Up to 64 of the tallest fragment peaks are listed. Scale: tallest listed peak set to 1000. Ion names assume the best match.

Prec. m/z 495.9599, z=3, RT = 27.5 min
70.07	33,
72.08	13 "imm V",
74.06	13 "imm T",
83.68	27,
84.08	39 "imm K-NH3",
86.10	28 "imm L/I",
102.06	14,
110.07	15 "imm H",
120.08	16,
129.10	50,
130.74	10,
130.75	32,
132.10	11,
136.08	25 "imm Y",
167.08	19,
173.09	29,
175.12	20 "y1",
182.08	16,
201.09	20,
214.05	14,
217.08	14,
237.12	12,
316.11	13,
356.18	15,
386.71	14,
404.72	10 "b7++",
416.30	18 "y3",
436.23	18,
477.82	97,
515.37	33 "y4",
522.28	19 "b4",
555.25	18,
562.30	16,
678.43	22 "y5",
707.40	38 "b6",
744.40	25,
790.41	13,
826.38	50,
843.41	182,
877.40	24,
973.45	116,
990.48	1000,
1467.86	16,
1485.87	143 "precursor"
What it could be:
* HRIDGKTYVIKR - 90%
Mods: none
Elemental formula: C66H112N22O17
Precursor mass error: +0.2 ppm
Intensity explained: 18%
Residues the ladder does not order: H1-D4, G5-K6, I10-K11

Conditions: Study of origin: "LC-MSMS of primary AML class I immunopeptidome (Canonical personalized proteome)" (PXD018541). The sample was sourced from Homo sapiens. Sample details: material: xenograft tumor from NSG mouse; clinical group: acute myeloid leukemia; extract: MHC class I peptides. There was no protease digestion in this experiment. Instrument of acquisition: Q Exactive HF.